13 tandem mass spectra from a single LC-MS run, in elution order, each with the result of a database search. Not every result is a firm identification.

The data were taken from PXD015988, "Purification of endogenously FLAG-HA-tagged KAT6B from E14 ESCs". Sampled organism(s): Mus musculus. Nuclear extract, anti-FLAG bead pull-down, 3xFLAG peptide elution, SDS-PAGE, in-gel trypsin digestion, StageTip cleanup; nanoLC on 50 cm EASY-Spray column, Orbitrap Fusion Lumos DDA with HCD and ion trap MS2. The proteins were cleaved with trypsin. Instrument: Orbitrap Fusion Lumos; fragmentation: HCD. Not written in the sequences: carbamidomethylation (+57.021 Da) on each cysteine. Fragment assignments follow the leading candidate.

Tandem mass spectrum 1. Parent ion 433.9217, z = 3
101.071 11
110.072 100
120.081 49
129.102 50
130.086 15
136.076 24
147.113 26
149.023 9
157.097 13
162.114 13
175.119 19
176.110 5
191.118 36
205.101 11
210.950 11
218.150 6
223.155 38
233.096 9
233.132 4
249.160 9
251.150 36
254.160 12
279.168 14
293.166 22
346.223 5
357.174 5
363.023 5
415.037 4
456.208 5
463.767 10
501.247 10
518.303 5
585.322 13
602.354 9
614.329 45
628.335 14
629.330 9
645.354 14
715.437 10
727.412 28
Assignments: 101.07 = Imm-Q; 110.07 = Imm-H; 129.10 = y1-H2O; 130.09 = y1-NH3; 147.11 = y1; 176.11 = b3 2+; 254.16 = b2; 293.17 = b5 2+; 357.17 = int LDQ; 463.77 = b8 2+; 585.32 = b5; 602.35 = y5; 715.44 = y6
Leading candidate: RPPPHILDQVK, 0.99

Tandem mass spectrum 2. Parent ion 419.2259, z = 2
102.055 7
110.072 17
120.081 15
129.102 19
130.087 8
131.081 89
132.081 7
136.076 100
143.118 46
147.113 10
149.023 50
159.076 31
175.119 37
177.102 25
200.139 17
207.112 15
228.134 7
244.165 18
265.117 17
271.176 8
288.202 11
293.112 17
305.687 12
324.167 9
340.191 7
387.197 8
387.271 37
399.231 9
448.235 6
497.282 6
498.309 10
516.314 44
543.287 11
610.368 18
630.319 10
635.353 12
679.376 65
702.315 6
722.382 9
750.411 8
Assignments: 102.06 = Imm-E; 131.08 = a2; 136.08 = Imm-Y; 159.08 = b2; 175.12 = y1; 265.12 = int YE-CO; 271.18 = y2-NH3; 288.20 = y2; 293.11 = int YE; 340.19 = y5 2+; 387.27 = y3; 498.31 = y4-H2O; 516.31 = y4; 679.38 = y5; 750.41 = y6
Leading candidate: SAYEVIR, 0.99

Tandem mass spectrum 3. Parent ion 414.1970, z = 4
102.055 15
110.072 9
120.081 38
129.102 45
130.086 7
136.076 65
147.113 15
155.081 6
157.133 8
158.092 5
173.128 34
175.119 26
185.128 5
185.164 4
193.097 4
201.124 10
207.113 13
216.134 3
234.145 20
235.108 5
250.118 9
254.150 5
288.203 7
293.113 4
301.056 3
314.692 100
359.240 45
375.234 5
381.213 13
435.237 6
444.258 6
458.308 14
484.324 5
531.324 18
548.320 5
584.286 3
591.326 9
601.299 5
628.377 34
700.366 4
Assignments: 102.06 = Imm-E; 110.07 = Imm-H; 120.08 = Imm-F; 129.10 = y1-H2O; 130.09 = y1-NH3; 136.08 = Imm-Y; 147.11 = y1; 216.13 = y2-H2O; 234.15 = y2; 235.11 = b4-H2O 2+; 381.21 = y3; 584.29 = y10 2+; 601.30 = y5; 700.37 = y6
Leading candidate: NDEKGCHLVGYFSK, 0.90

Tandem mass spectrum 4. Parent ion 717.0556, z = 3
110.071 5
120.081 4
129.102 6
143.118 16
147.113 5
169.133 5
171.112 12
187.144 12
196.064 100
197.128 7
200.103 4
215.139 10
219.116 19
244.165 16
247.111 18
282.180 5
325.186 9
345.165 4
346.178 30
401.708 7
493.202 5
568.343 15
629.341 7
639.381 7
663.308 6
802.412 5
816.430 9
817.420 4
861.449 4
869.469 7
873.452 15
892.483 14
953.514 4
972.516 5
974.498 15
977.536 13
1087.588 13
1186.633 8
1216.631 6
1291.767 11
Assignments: 110.07 = Imm-H; 629.34 = y5; 953.51 = y8
Leading candidate: AGPPVPASHIAPTPVQPPM[+15.9949]IR, 0.60
Likely interfering peptide: M[+15.9949]VVITGPPEAQFK (2+, m/z 716.88): 147.11 = y1; 247.11 = b2; 346.18 = b3; 816.43 = y7; 873.45 = y8; 974.50 = y9

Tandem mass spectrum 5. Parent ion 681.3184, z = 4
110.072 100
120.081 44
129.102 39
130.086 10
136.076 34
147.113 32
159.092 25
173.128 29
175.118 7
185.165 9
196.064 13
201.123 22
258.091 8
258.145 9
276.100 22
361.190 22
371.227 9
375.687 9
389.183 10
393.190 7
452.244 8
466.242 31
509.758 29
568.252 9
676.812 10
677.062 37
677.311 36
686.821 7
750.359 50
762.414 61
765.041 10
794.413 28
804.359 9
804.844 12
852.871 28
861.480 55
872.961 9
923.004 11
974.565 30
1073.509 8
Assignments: 110.07 = Imm-H; 120.08 = Imm-F; 129.10 = y1-H2O; 130.09 = y1-NH3; 147.11 = y1; 159.09 = Imm-W; 196.06 = b2-NH3; 258.09 = int GMS-H2O; 276.10 = int GMS; 375.69 = y6 2+; 466.24 = b8 2+; 509.76 = b9 2+; 568.25 = b5; 676.81 = precursor-H2O 4+; 677.06 = precursor-NH3 4+; 677.31 = precursor-NH3 4+ 13C; 686.82 = b13-H2O 2+; 750.36 = y6; 794.41 = b7; 804.36 = y13 2+; 852.87 = y14 2+; 1073.51 = y8
Leading candidate: [-17.0265]-QTAHFLLHSPGMSVCWHPEETFK, 0.90

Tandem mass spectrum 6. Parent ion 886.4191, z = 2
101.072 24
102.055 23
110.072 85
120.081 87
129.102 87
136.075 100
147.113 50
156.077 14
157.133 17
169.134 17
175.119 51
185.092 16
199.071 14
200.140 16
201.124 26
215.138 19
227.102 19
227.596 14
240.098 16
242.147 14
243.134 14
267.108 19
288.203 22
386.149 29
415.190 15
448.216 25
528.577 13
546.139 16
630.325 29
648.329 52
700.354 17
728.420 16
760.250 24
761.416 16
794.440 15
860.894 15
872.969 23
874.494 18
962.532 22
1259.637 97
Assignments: 101.07 = Imm-Q; 102.06 = Imm-E; 175.12 = y1; 240.10 = b2; 386.15 = int PCQ; 448.22 = y4; 630.33 = y11 2+; 648.33 = y6; 761.42 = y7; 874.49 = y8; 1259.64 = y11
Leading candidate: [-17.0265]-QQGSEPCQILSLTGDR, 0.90

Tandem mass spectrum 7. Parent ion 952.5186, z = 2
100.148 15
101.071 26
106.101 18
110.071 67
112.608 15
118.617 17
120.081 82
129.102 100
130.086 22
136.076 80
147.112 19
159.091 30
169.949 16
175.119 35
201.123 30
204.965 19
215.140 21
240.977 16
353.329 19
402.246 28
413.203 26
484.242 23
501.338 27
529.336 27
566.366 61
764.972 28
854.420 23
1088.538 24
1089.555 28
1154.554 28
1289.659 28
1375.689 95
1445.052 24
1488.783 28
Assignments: 175.12 = y1; 402.25 = y3; 501.34 = a5; 529.34 = b5; 1088.54 = y9; 1375.69 = y12; 1488.78 = y13
Leading candidate: KSSLISSLEEEVSILNR, 0.90

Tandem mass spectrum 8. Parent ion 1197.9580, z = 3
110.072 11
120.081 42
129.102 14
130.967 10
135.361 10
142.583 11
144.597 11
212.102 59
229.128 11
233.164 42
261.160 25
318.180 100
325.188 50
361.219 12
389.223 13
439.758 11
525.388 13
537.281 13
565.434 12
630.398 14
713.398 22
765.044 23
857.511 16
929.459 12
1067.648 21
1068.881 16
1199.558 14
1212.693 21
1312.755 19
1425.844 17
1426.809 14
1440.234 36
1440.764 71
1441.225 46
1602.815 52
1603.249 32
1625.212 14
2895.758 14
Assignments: 120.08 = Imm-F; 129.10 = y1-H2O; 233.16 = a2; 261.16 = b2; 318.18 = b3; 325.19 = int PNL; 389.22 = b4; 630.40 = y5; 713.40 = b7; 857.51 = y7; 1067.65 = y9; 1312.76 = y12; 1425.84 = y13; 1440.23 = y27 2+
Leading candidate: FLGAPNLPVYTVDCSSSGTSILTGSPIQVQNIKK, 0.90

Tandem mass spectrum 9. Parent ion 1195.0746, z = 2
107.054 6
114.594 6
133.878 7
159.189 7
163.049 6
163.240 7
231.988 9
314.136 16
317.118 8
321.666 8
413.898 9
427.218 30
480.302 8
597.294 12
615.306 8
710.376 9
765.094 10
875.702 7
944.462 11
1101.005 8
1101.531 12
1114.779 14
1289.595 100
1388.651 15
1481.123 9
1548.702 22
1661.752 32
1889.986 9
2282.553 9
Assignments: 427.22 = int PTDL; 597.29 = b6-H2O; 615.31 = b6; 710.38 = b7-H2O; 944.46 = y15 2+; 1289.60 = y10; 1388.65 = y11; 1548.70 = y12; 1661.75 = y13
Leading candidate: STPTDLILCVPHLYSCLEDR, 0.90

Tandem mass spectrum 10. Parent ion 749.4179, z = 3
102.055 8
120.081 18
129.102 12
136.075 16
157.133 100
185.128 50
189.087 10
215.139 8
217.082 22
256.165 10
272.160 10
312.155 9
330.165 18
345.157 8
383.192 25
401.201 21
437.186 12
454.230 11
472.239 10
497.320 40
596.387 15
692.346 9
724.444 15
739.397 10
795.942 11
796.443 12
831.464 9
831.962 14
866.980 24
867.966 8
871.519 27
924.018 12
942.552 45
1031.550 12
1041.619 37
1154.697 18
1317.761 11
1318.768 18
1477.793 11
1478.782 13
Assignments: 102.06 = Imm-E; 120.08 = Imm-F; 129.10 = y1-H2O; 136.08 = Imm-Y; 157.13 = a2; 185.13 = b2; 189.09 = int SE-CO; 217.08 = int SE; 256.17 = int LAA; 272.16 = b3; 312.16 = int LSE-H2O; 330.17 = int LSE; 345.16 = int ALC; 383.19 = b4-H2O; 401.20 = b4; 437.19 = int LCY; 497.32 = y4; 596.39 = y5; 724.44 = y6; 739.40 = y12 2+; 795.94 = y13 2+; 796.44 = y13 2+ 13C; 831.46 = y14 2+; 831.96 = y14 2+ 13C; 866.98 = y15 2+; 871.52 = y7; 942.55 = y8; 1031.55 = y18 2+; 1041.62 = y9; 1154.70 = y10; 1317.76 = y11; 1477.79 = y12
Leading candidate: ALSELAALCYLVAFQVPRPK, 0.99

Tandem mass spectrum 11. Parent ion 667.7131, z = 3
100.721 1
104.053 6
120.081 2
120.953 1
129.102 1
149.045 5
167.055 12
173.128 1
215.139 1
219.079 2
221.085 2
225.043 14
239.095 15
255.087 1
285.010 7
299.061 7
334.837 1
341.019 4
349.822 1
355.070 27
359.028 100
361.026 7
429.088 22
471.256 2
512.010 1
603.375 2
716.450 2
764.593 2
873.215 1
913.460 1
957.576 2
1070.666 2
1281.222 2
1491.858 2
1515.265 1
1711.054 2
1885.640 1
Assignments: 104.05 = Imm-M; 129.10 = y1-H2O; 219.08 = b2; 603.38 = y5; 716.45 = y6; 913.46 = b8-H2O; 1070.67 = y9
Leading candidate: MSLENDKILQIITELIK, 0.90

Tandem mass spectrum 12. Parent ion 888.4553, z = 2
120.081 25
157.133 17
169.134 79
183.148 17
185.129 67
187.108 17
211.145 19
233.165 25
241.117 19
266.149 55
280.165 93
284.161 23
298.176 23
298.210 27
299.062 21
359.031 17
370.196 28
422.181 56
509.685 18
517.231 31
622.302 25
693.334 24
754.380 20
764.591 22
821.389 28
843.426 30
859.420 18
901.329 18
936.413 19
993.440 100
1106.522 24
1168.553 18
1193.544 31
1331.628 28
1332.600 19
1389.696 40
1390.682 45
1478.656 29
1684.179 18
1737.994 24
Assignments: 120.08 = Imm-F; 157.13 = a2; 185.13 = b2; 298.21 = b3; 754.38 = y6; 1168.55 = y9; 1331.63 = y10
Leading candidate: LALFYDWLFFSPEK, 0.90

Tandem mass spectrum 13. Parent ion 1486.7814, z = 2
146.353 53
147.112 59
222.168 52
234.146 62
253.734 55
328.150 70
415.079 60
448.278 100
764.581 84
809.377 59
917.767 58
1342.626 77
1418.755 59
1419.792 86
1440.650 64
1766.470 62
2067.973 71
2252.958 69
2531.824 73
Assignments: 147.11 = y1; 234.15 = y2; 328.15 = int PTE; 448.28 = y4; 1342.63 = b13; 1418.76 = y13
Leading candidate: SALDPTELESEGLVLSLEEQLSALTLSK, 0.60